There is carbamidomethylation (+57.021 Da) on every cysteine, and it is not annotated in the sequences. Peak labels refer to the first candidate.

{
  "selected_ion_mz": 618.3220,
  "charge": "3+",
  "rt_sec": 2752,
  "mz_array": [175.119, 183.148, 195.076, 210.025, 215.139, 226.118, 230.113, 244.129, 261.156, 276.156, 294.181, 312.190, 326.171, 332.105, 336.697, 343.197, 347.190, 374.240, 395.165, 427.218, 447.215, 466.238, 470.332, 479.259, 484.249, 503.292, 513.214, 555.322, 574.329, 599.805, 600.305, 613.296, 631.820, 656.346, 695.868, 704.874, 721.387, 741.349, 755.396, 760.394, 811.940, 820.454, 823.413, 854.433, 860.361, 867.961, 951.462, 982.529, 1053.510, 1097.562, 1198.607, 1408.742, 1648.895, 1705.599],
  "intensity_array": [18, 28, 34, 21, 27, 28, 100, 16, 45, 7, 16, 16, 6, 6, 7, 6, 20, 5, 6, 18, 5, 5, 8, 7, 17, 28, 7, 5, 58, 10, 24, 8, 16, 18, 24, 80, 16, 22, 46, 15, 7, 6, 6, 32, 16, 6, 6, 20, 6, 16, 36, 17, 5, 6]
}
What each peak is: 276.156 = y_2+ +EK; 347.190 = y_3+ +A; 484.249 = y_4+ +H; 613.296 = y_5+ +E; 741.349 = y_6+ +Q; 854.433 = y_7+ +I; 982.529 = y_8+ +K; 1097.562 = y_9+ +D; 1198.607 = y_10+ +T; 599.805 = y_10++; 656.346 = y_11++ +L; 1408.742 = y_12+ +P; 704.874 = y_12++; 755.396 = y_13++ +T; 811.940 = y_14++ +I; 466.238 = y_4-H2O+; 695.868 = y_12-H2O++; 326.171 = b_3-H2O+; 427.218 = b_4-H2O+; 215.139 = internal IT; 244.129 = internal DK; 294.181 = internal ITP-H2O; 312.190 = internal ITP; 395.165 = internal QEH
First choice: TEITPLTDKIQEHAEK
Est. probability: 90%
Elemental formula: C80H133N21O29 | Calculated monoisotopic mass: 1851.9578 Da | Precursor mass error: -7.4 ppm | Matched intensity: 47% | Residues the ladder does not order: T1-E2, E15-K16

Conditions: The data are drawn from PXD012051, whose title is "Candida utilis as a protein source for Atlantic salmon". The sample analysed here came from Salmo salar. The sample: material: blood plasma. enzyme=trypsin. The experiment used Q Exactive as its mass spectrometer.